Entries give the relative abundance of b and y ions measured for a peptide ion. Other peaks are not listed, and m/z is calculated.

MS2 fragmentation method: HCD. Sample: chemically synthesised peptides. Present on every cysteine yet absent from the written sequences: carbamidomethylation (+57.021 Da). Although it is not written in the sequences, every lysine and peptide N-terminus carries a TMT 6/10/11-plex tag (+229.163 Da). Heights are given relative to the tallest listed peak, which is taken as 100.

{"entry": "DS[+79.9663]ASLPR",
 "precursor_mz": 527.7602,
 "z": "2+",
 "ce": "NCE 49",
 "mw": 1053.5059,
 "mz_values": [175.119,272.172,345.197,385.256,472.288,512.195,543.325,670.265],
 "intensity_values": [100,82,66,14,13,4,17,2],
 "ann": ["y1","y2","b1","y3","y4","b2","y5","b4"]}

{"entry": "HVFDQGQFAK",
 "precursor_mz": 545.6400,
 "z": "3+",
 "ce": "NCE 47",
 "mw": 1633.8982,
 "mz_values": [184.118,233.652,307.187,364.700,367.229,376.276,428.729,447.313,457.240,466.298,594.381,613.366,722.440,728.393,779.461,856.451,913.473],
 "intensity_values": [4,2,1,14,100,58,2,51,2,51,26,9,2,20,2,3,2],
 "ann": ["b1(2+)","b2(2+)","b3(2+)","b4(2+)","b1","y1","b5(2+)","y2","b6(2+)","b2","y3","b3","y4","b4","y5","b5","b6"]}

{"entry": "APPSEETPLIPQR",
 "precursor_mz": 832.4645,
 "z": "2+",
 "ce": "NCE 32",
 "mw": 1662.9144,
 "mz_values": [175.119,301.207,398.260,400.230,513.314,582.345,626.398,633.838,682.364,711.387,723.451,824.499,840.430,941.478,953.541,1038.531,1082.584,1151.615,1169.616,1264.699,1266.669,1363.722],
 "intensity_values": [13,95,8,32,4,2,1,7,100,5,22,18,8,8,9,2,4,9,9,11,20,64],
 "ann": ["y1","b1","b2","y3","y4","b4","y5","y11(2+)","y12(2+)","b5","y6","y7","b6","b7","y8","b8","y9","b9","y10","b10","y11","y12"]}